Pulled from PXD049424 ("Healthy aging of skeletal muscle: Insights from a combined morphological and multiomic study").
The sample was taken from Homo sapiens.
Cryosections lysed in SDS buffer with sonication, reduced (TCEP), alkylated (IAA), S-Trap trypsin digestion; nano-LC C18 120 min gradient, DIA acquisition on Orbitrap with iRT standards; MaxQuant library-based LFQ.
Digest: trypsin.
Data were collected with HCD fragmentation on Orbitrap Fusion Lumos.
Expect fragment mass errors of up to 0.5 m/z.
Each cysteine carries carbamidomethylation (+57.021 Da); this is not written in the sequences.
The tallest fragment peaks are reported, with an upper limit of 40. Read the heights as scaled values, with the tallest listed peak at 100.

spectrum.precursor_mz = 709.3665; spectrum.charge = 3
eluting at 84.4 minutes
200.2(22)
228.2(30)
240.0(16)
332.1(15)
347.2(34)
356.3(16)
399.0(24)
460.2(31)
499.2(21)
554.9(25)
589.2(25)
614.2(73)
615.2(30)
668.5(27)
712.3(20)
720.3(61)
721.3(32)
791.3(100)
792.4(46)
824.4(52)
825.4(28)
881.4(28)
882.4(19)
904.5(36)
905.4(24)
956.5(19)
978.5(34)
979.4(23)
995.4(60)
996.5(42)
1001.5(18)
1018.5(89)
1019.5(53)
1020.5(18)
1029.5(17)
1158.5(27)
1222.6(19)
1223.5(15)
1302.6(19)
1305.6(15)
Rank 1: [Formyl]-LNKDDPIGNINLAMEIAEK, probability 85%; or LNK[Formyl]DDPIGNINLAMEIAEK, probability 5%
Too few site-determining ions to place the modification firmly.
Mods: formylation on the N-terminus; Calculated mass: 2125.0725 Da; Matched intensity: 80%; Protein match: Alpha-actinin-2 (ACTN2, P35609); Location: 203-221; Species: Homo sapiens; Residues the ladder does not order: L1-D4, P6-I7, A17-K19
Fragment annotation, assuming the first: 791.3 is y7; 1018.5 is y9; 614.2 is b5; 720.3 is y6; 995.4 is b9; 1019.5 is y9 M+1; 824.4 is b7; 792.4 is y7 M+1; 996.5 is b9 M+1; 904.5 is y8; 347.2 is y3; 721.3 is y6 M+1; 460.2 is y4; 228.2 is a2; 615.2 is b5 M+1; 881.4 is b8; 825.4 is b7 M+1; 668.5 is b12^2+; 589.2 is y5; 554.9 is b10^2+; 905.4 is y8 M+1; 499.2 is b4; 1222.6 is b11; 882.4 is b8 M+1; 1302.6 is y12; 356.3 is b6^2+ or a3; 1223.5 is b11 M+1